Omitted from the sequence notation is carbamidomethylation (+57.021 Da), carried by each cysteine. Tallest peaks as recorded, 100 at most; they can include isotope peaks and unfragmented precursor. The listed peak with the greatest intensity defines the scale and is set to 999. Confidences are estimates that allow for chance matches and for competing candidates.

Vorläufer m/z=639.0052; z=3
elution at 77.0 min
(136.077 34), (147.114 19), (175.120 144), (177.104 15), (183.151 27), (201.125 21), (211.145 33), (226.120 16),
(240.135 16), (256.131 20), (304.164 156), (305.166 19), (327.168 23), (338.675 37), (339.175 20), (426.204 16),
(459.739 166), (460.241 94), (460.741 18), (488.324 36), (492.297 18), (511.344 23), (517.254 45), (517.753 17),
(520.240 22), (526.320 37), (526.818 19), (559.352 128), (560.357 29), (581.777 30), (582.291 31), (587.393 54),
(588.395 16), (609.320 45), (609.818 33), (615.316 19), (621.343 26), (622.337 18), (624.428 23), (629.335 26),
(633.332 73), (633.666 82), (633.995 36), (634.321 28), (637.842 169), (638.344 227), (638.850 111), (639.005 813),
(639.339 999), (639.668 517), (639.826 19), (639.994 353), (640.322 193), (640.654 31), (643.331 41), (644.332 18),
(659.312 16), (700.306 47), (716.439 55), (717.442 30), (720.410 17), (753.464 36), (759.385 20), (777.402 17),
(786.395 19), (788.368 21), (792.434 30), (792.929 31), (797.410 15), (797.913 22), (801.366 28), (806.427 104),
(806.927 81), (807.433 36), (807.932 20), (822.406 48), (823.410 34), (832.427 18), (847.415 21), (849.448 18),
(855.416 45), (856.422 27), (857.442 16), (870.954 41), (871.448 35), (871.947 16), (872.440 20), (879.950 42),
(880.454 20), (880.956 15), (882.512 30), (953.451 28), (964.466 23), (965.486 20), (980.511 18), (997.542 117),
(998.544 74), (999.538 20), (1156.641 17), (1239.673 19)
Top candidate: RIQLLEEDLERSEER (prob. 0.99)
Mods: none | Elemental formula: C79H135N25O30 | Precursor mass error: +6.8 ppm | Explained intensity: 61% | Backbone bonds with an ion: 11 of 14 | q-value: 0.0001 | Precursor neutral mass: 1913.994 Da | Stretches of unproven order: I2-Q3, L9-E10, S12-E13
Identified fragments: 175.120 -> y1, 304.164 -> y2, 520.240 -> y4, 338.675 -> y5++, 459.739 -> y7++, 517.254 -> y8++, 581.777 -> y9++, 759.385 -> y12++, 879.950 -> y14++, 511.344 -> b4, 624.428 -> b5, 753.464 -> b6, 882.512 -> b7, 997.542 -> b8, 1239.673 -> b10, 806.427 -> b13++, 870.954 -> b14++, 659.312 -> y5-NH3, 788.368 -> y6-NH3, 980.511 -> b8-NH3, 797.913 -> b13-NH3++, 633.332 -> precursor-NH3+++, 639.005 -> precursor+++, 305.166 -> y2 M+1, 339.175 -> y5++ M+1, 460.241 -> y7++ M+1, 460.741 -> y7++ M+2, 517.753 -> y8++ M+1, 633.666 -> precursor-NH3+++ M+1, 633.995 -> precursor-NH3+++ M+2, 639.339 -> precursor+++ M+1, 639.668 -> precursor+++ M+2, 806.927 -> b13++ M+1, 807.433 -> b13++ M+2, 807.932 -> b13++ M+3, 871.448 -> b14++ M+1, 871.947 -> b14++ M+2, 880.454 -> y14++ M+1, 880.956 -> y14++ M+2, 998.544 -> b8 M+1

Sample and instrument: Species in the dataset: Ixodes scapularis and Oryctolagus cuniculus. The sample: extract: urea protein extract, trypsin digest. Cleavage enzyme: trypsin. MS/MS acquired on Q Exactive HF.